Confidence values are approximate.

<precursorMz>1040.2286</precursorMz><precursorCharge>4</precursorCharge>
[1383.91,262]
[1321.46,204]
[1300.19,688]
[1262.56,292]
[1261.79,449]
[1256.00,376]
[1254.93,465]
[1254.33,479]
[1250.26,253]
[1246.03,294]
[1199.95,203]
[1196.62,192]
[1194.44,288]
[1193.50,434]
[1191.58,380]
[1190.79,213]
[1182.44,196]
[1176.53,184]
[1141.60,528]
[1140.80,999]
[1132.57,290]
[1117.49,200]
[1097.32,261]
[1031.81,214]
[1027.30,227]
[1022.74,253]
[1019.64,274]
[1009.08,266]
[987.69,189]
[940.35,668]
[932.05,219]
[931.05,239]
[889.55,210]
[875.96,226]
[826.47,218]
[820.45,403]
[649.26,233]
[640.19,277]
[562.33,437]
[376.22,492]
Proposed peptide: VC[Carbamidomethyl]GLC[Carbamidomethyl]GNFDGIQNNDLTSSNLQVEEDPVDFGNSWK[TMT6plex]
ID confidence: 0.90
Runners-up: none
Elemental formula: C174[13C]4H270N47[15N]O63S2 | Calculated monoisotopic mass: 4156.8945 Da | Error: -2.2 ppm | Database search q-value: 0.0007 | Protein: von Willebrand factor (VWF, P04275) | Residues: 992-1026 | Species: Homo sapiens | Neutral mass: 4156.885 Da | Order taken from the database: V1-I11, N13-L16, N20-Q22, E24-F30, G31-N32
Explained peaks:
376.22	y1
562.33	y2
649.26	y3
820.45	y5
826.47	y12++
875.96	y13++
1097.32	y17++
1193.50	b11
1321.46	b12
889.55	b16++
940.35	b17++
1027.30	b19++
1254.33	b23++
1176.53	b11-NH3
1140.80	y18++ or b21++
1194.44	b11 iso1

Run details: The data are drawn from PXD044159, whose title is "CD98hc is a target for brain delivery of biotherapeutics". In terms of species, the sample is from Homo sapiens. Enzymatic digestion was performed using trypsin. Setup: Orbitrap Fusion, CID. Fragment tolerance: 0.5 m/z.